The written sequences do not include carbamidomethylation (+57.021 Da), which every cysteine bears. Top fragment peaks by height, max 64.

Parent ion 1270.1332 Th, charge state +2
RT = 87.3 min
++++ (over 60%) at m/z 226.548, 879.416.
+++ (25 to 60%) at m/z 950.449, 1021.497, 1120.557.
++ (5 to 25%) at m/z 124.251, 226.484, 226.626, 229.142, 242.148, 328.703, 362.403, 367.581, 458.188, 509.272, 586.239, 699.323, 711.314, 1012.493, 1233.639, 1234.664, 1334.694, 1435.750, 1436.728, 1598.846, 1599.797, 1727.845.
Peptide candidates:
1. GALEEAGALEYTTIVAAPASDSAGFK (90%)
Modifications: none
Chemical formula: C112H175N27O40
Explained intensity: 56%
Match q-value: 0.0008
Measured neutral mass: 2538.252 Da
Stretches of unproven order: G1-L3, E4-A8, E10-Y11, P18-D21, S22-K26
What each peak is: b3 242.15; PASDS internal 458.19; y5 509.27; b8 699.32; y9 879.42; y10 950.45; y11 1021.50; y12 1120.56; y13 1233.64; y14 1334.69; y15 1435.75; y17 1727.85

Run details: The sample: material: tomb wall material. Digest: trypsin. Analysis was carried out on Orbitrap Exploris 480.